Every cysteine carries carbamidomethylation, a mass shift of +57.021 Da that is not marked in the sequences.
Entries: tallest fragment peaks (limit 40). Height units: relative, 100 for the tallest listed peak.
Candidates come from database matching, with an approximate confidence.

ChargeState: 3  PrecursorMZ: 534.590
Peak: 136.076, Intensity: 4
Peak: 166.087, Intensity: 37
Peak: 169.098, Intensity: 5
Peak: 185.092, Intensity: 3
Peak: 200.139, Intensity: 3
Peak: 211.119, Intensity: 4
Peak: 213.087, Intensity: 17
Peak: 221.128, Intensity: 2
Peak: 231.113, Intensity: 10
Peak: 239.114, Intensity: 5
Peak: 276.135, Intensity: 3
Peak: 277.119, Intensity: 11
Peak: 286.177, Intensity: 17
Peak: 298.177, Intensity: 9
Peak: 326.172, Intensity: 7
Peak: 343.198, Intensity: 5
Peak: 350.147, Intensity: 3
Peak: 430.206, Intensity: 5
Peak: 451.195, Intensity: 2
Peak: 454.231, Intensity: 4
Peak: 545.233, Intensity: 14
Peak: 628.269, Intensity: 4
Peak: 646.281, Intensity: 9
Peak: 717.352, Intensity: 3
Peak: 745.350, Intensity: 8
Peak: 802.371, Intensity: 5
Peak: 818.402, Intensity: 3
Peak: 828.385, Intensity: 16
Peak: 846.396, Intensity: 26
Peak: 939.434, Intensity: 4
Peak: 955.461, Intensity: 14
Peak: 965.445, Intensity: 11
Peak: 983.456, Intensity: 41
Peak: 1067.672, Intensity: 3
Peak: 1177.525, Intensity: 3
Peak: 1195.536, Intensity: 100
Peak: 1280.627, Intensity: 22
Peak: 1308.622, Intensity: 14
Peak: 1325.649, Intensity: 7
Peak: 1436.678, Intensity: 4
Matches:
#1 ARSDDTVTHPDIQF - near certain
Molecular formula: C68H104N20O25 | Calculated mass: 1600.7481 Da | Bonds covered: 9 of 13 | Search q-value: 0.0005 | Taxon: Caenorhabditis elegans | Observed mass: 1600.748 Da | Order not shown by the fragments: A1-D4, P10-D11
Fragment assignments: 166.087 y1+, 430.206 b4+, 545.233 b5+, 646.281 b6+, 745.350 b7+, 846.396 b8+, 983.456 b9+, 1195.536 b11+, 1308.622 b12+, 1436.678 b13+, 276.135 y2-H2O+, 277.119 y2-NH3+, 211.119 b2-NH3+, 628.269 b6-H2O+, 828.385 b8-H2O+, 965.445 b9-H2O+, 1177.525 b11-H2O+, 717.352 a7+, 818.402 a8+, 955.461 a9+, 1280.627 a12+, 185.092 internal PD-CO, 213.087 internal PD, 239.114 internal TH, 326.172 internal PDI, 350.147 internal HPD, 451.195 internal THPD, 454.231 internal PDIQ

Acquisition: Sample from Caenorhabditis elegans. Recorded for this sample: strain: syp-4::ha(ie29); gfp::cosa-1(meIs8); genotype: HA-tagged SYP-4, GFP-tagged COSA-1; material: meiotic nuclei from germline; time: young adult (48 hours after L1); medium: peptone-enriched nematode growth medium with E. coli OP50; treatment: bait: anti-HA antibody (SYP-4::HA); extract: anti-HA immunoprecipitation, in-gel digestion. Proteolysis was carried out with chymotrypsin.